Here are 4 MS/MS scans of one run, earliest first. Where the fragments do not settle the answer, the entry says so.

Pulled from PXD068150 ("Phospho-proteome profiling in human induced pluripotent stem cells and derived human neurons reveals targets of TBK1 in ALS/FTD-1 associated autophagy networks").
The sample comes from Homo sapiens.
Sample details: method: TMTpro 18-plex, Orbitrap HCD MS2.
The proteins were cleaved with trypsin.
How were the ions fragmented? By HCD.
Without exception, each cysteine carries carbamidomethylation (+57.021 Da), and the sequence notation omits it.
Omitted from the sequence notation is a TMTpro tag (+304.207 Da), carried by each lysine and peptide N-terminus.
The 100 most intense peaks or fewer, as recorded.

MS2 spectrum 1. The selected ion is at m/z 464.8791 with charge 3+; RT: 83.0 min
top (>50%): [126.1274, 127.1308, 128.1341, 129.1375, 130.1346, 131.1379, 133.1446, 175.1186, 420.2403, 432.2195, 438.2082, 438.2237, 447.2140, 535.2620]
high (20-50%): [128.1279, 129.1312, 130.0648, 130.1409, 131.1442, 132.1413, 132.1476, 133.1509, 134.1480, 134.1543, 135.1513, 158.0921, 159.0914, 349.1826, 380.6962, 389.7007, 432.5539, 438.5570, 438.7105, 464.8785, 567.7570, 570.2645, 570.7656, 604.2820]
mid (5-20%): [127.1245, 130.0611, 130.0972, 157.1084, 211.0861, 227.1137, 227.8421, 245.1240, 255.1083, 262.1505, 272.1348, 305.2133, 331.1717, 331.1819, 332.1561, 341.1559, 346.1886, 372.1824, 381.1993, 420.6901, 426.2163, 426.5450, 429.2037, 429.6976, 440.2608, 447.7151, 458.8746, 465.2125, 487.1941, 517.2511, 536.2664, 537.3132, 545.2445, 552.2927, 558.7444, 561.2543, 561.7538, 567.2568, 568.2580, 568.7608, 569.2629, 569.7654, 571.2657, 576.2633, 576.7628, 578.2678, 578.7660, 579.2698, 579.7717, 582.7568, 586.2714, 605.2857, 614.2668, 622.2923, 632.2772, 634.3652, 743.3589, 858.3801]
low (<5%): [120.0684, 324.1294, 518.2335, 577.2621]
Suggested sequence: DDRS(+79.97)WSSR
Conf.: probable
Other candidates: DDRSWS(+79.97)SR, outside chance
These differ only in where the modification sits.
Ion assignments (first sequence): 126.13 (reporter ion) | 127.12 (reporter ion) | 127.13 (reporter ion) | 128.13 (reporter ion) | 128.13 (reporter ion) | 129.13 (reporter ion) | 129.14 (reporter ion) | 130.13 (reporter ion) | 130.14 (reporter ion) | 131.14 (reporter ion) | 131.14 (reporter ion) | 132.14 (reporter ion) | 132.15 (reporter ion) | 133.14 (reporter ion) | 133.15 (reporter ion) | 134.15 (reporter ion) | 134.15 (reporter ion) | 135.15 (reporter ion) | 157.11 (y1-H2O) | 158.09 (y1-NH3) | 159.09 (Imm-W) | 175.12 (y1) | 245.12 (y2-NH3) | 262.15 (y2) | 272.13 (DR internal) | 305.21 (whole tag) | 331.17 (y3-H2O) | 332.16 (y3-NH3) | 346.19 (b3^2) | 349.18 (y3) | 380.70 (b4-H3PO4^2) | 381.20 (b4-H3PO4^2 isotope) | 420.24 (b1) | 432.22 (prec-H3PO4^3) | 432.55 (prec-H3PO4^3 isotope) | 438.21 (y7-H3PO4^2) | 438.71 (y7-H3PO4^2 isotope) | 458.87 (prec-H2O^3) | 464.88 (prec^3) | 465.21 (prec^3 isotope) | 487.19 (y7^2) | 517.25 (b2-H2O) | 518.23 (y4-NH3) | 535.26 (b2) | 536.27 (b2 isotope) | 604.28 (y5-H3PO4) | 605.29 (y5-H3PO4 isotope)

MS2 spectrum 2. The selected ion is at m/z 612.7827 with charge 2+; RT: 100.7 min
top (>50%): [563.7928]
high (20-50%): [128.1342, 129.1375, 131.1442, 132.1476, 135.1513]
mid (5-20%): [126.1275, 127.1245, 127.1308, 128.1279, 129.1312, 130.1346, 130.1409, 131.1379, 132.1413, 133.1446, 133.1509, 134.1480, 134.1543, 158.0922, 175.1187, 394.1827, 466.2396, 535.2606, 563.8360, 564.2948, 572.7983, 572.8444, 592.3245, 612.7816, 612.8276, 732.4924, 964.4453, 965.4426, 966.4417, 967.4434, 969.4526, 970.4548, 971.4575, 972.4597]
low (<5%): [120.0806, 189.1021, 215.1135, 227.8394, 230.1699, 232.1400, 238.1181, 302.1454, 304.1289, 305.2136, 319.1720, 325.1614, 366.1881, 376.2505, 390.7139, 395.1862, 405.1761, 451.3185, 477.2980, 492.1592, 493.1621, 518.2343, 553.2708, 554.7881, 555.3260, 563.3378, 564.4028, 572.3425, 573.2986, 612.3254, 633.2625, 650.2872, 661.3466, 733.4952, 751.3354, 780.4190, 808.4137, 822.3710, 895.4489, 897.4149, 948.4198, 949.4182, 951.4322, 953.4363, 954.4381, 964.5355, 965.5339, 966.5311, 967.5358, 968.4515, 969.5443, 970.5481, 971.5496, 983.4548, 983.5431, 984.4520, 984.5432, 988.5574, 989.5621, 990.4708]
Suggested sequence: ATDS(+79.97)FSGR
Conf.: secure
Ion assignments: 120.08 (Imm-F) | 126.13 (reporter ion) | 127.12 (reporter ion) | 127.13 (reporter ion) | 128.13 (reporter ion) | 128.13 (reporter ion) | 129.13 (reporter ion) | 129.14 (reporter ion) | 130.13 (reporter ion) | 130.14 (reporter ion) | 131.14 (reporter ion) | 131.14 (reporter ion) | 132.14 (reporter ion) | 132.15 (reporter ion) | 133.14 (reporter ion) | 133.15 (reporter ion) | 134.15 (reporter ion) | 134.15 (reporter ion) | 135.15 (reporter ion) | 158.09 (y1-NH3) | 175.12 (y1) | 215.11 (y2-NH3) | 232.14 (y2) | 302.15 (y3-NH3) | 305.21 (whole tag) | 319.17 (y3) | 376.25 (b1) | 466.24 (y4) | 477.30 (b2) | 535.26 (y5-H3PO4) | 563.79 (prec-H3PO4^2) | 564.29 (prec-H3PO4^2 isotope) | 592.32 (b3) | 612.78 (prec^2) | 650.29 (y6-H3PO4) | 661.35 (b4-H3PO4) | 751.34 (y7-H3PO4) | 808.41 (b5-H3PO4) | 895.45 (b6-H3PO4)

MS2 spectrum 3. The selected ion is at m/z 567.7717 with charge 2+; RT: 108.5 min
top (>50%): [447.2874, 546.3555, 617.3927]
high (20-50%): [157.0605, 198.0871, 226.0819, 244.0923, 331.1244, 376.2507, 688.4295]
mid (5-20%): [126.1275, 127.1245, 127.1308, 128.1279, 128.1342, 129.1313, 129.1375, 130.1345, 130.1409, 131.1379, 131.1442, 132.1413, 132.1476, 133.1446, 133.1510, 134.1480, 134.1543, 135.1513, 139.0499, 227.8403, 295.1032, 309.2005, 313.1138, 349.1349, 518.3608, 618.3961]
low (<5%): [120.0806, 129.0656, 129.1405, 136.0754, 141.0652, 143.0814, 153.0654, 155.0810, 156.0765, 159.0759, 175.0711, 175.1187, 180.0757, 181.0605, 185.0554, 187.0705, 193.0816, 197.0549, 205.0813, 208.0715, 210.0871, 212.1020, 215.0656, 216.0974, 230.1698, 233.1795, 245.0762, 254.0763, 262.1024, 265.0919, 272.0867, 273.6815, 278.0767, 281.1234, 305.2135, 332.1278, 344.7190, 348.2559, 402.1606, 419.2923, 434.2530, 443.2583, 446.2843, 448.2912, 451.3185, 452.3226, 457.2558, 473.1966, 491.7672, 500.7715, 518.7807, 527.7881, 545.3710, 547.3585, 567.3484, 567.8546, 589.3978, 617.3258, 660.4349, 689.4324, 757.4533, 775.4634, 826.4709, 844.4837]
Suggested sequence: AAVAASS(+79.97)SS
Conf.: uncertain
Other candidates: AAVAASSS(+79.97)S, uncertain; AAVAASSSS(+79.97), outside chance
These differ only in where the modification sits.
Ion assignments (first sequence): 126.13 (reporter ion) | 127.12 (reporter ion) | 127.13 (reporter ion) | 128.13 (reporter ion) | 128.13 (reporter ion) | 129.13 (reporter ion) | 129.14 (reporter ion) | 129.14 (reporter ion) | 130.13 (reporter ion) | 130.14 (reporter ion) | 131.14 (reporter ion) | 131.14 (reporter ion) | 132.14 (reporter ion) | 132.15 (reporter ion) | 133.14 (reporter ion) | 133.15 (reporter ion) | 134.15 (reporter ion) | 134.15 (reporter ion) | 135.15 (reporter ion) | 141.07 (AS-H2O internal) | 143.08 (AA internal) | 159.08 (AS internal) | 175.07 (y2-H2O) | 193.08 (y2) | 262.10 (y3-H3PO4) | 305.21 (whole tag) | 348.26 (a1) | 349.13 (y4-H3PO4) | 376.25 (b1) | 419.29 (a2) | 447.29 (b2) | 448.29 (b2 isotope) | 518.36 (a3) | 518.78 (prec-H3PO4^2) | 546.36 (b3) | 547.36 (b3 isotope) | 589.40 (a4) | 617.39 (b4) | 618.40 (b4 isotope) | 660.43 (a5) | 688.43 (b5) | 689.43 (b5 isotope) | 757.45 (b6-H2O) | 775.46 (b6) | 844.48 (b7-H3PO4)

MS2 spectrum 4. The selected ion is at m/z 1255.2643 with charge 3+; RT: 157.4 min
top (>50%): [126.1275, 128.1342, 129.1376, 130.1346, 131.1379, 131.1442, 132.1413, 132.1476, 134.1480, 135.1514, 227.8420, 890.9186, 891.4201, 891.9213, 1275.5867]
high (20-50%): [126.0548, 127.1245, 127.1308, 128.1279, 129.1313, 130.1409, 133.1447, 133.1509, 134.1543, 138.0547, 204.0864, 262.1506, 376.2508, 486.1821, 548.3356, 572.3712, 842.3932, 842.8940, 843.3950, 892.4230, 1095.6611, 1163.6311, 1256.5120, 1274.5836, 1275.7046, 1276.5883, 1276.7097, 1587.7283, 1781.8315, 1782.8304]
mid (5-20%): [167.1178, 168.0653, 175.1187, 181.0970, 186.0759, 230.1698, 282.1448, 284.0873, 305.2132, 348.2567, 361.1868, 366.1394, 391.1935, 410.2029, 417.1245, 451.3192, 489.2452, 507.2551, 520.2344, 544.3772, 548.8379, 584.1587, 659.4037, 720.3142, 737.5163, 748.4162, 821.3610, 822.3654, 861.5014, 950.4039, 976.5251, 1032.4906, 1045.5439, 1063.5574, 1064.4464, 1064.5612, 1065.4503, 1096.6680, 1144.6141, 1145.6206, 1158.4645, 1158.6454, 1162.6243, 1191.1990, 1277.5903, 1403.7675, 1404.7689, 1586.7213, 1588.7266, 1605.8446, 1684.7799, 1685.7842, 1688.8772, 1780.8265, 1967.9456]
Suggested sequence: APVSSTESVIQSNTPT(+79.97)PPPSQPLNETAEEESR
Conf.: favoured
Other candidates: APVSSTESVIQSNT(+79.97)PTPPPSQPLNETAEEESR, outside chance
These differ only in where the modification sits.
Ion assignments (first sequence): 126.13 (reporter ion) | 127.12 (reporter ion) | 127.13 (reporter ion) | 128.13 (reporter ion) | 128.13 (reporter ion) | 129.13 (reporter ion) | 129.14 (reporter ion) | 130.13 (reporter ion) | 130.14 (reporter ion) | 131.14 (reporter ion) | 131.14 (reporter ion) | 132.14 (reporter ion) | 132.15 (reporter ion) | 133.14 (reporter ion) | 133.15 (reporter ion) | 134.15 (reporter ion) | 134.15 (reporter ion) | 135.15 (reporter ion) | 175.12 (y1) | 262.15 (y2) | 282.14 (PPS internal) | 305.21 (whole tag) | 348.26 (a1) | 376.25 (b1) | 391.19 (y3) | 410.20 (PPSQ internal) | 507.26 (PPPSQ internal) | 520.23 (y4) | 544.38 (a3) | 572.37 (b3) | 659.40 (b4) | 720.31 (y6) | 821.36 (y7) | 822.37 (y7 isotope) | 842.39 (y15^2) | 842.89 (y15^2 isotope) | 843.40 (y15^2 2nd isotope) | 890.92 (y16^2) | 891.42 (y16^2 isotope) | 891.92 (y16^2 2nd isotope) | 892.42 (y16^2 3rd isotope) | 950.40 (y8) | 976.53 (b7) | 1045.54 (b8-H2O) | 1063.56 (b8) | 1064.45 (y9) | 1064.56 (b8 isotope) | 1065.45 (y9 isotope) | 1144.61 (b9-H2O) | 1145.62 (b9-H2O isotope) | 1162.62 (b9) | 1274.58 (y11) | 1275.59 (y11 isotope) | 1275.70 (b10) | 1276.59 (y11 2nd isotope) | 1276.71 (b10 isotope) | 1277.59 (y11 3rd isotope) | 1403.77 (b11) | 1404.77 (b11 isotope) | 1586.72 (y14) | 1587.73 (y14 isotope) | 1588.73 (y14 2nd isotope) | 1688.88 (b14-NH3) | 1780.83 (y16) | 1781.83 (y16 isotope) | 1782.83 (y16 2nd isotope)